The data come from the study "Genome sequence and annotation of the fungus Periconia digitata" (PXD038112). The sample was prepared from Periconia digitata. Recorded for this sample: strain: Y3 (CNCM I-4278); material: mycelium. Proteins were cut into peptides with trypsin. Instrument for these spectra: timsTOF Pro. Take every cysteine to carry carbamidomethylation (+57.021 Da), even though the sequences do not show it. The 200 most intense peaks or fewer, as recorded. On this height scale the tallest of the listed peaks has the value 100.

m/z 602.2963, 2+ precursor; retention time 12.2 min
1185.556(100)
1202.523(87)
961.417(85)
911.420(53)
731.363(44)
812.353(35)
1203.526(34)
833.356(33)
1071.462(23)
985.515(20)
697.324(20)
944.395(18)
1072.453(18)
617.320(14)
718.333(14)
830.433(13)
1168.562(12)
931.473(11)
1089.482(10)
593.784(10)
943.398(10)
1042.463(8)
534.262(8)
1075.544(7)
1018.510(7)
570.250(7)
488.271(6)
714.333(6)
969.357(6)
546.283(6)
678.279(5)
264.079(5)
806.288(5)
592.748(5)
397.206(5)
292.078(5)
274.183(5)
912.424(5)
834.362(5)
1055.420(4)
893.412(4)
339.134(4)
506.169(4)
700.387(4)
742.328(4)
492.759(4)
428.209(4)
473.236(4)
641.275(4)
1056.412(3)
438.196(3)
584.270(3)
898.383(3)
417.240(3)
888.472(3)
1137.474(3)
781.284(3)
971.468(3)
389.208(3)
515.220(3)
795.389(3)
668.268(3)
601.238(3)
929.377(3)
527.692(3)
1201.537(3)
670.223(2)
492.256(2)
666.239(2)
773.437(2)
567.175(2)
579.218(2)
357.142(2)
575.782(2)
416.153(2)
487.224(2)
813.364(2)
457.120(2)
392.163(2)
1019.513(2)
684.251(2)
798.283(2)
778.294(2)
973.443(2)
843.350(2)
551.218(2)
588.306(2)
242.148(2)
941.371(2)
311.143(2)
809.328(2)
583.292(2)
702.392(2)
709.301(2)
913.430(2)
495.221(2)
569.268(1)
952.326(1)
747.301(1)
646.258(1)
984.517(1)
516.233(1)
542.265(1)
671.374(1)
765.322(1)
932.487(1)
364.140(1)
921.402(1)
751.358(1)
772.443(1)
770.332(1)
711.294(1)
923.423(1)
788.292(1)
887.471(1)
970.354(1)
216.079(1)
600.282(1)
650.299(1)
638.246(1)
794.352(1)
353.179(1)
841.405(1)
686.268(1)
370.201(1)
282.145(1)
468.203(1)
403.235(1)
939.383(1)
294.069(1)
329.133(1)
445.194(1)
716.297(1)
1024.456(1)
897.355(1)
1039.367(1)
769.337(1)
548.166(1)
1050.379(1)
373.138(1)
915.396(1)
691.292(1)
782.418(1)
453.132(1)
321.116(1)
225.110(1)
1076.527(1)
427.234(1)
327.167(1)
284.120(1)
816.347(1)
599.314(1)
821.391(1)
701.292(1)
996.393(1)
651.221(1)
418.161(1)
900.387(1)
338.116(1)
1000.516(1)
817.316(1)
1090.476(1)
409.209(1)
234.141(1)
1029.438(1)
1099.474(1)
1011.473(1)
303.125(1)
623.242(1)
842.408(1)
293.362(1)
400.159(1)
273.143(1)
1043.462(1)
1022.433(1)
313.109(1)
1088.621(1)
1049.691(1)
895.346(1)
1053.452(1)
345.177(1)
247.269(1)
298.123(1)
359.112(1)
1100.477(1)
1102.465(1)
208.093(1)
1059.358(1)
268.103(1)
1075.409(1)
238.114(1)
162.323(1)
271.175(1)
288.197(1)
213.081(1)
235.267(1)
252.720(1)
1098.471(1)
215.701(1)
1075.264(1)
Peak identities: 731.363 is y6 | 617.320 is y5 | 830.433 is y7 | 931.473 is y8 | 593.784 is precursor-NH3++ | 1075.544 is y10 | 1018.510 is y9 | 570.250 is b6-NH3 | 714.333 is y6-NH3 | 546.283 is y4 | 473.236 is b5 | 641.275 is b7-NH3 | 898.383 is b9-H2O | 417.240 is y3 | 357.142 is b4-NH3 | 1019.513 is y9 iso1 | 569.268 is b6-H2O | 770.332 is b8-NH3 | 769.337 is b8-H2O | 599.314 is y5-H2O | 1000.516 is y9-H2O | 1011.473 is b10-H2O | 271.175 is y2-NH3 | 288.197 is y2
Suggested sequence: QGSTVNAEELR [very high]
Theoretical neutral mass: 1202.5891 Da | Error: -9.2 ppm | Share of listed intensity explained: 15% | Cleavages seen: 9 of 10 | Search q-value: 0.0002 | Organism: Periconia digitata | Observed mass: 1202.578 Da | Order not shown by the fragments: L10-R11
Another precursor seems to contribute: LQQDDDVDVR (2+), giving 242.148 is b2 | 274.183 is y2 | 718.333 is y6 | 833.356 is y7 | 929.377 is b8 | 961.417 is y8